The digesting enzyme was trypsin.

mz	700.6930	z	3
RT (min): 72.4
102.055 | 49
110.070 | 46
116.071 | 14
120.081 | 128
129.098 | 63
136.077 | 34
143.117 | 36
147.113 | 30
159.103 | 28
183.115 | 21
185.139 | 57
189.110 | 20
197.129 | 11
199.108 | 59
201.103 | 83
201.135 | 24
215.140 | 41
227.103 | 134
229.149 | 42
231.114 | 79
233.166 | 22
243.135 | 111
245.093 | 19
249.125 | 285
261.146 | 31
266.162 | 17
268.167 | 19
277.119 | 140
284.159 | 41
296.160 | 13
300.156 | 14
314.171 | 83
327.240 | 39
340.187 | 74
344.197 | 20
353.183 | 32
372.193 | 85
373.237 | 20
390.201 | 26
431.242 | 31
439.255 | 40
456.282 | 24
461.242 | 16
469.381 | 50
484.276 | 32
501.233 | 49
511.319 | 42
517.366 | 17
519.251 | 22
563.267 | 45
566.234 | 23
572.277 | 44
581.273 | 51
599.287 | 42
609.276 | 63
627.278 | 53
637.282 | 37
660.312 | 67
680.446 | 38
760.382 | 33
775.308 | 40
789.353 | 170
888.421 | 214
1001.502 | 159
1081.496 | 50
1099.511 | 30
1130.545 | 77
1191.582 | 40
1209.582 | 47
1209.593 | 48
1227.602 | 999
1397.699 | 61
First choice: EFLEAIGLPELVENDFHK
How sure: 0.99
Molecular formula: C97H146N22O30; Share of listed intensity explained: 70%; Measured neutral mass: 2099.057 Da
Ion assignments:
102.055: a1
110.070: immonium H
120.081: immonium F
147.113: y1
199.108: PE-CO internal
215.140: LE-CO internal
227.103: PE internal
243.135: LE internal
249.125: a2
266.162: y2-H2O
268.167: GLP internal
277.119: b2
296.160: LEA-H2O internal
314.171: LEA internal
340.187: LPE internal
372.193: b3-H2O
390.201: b3
431.242: y3
439.255: PELV internal
461.242: FLEA internal
501.233: b4-H2O
519.251: b4
572.277: b5-H2O
660.312: y5
760.382: b7
789.353: y6
888.421: y7
1001.502: y8
1130.545: y9
1209.593: y10-H2O
1227.602: y10
1397.699: y12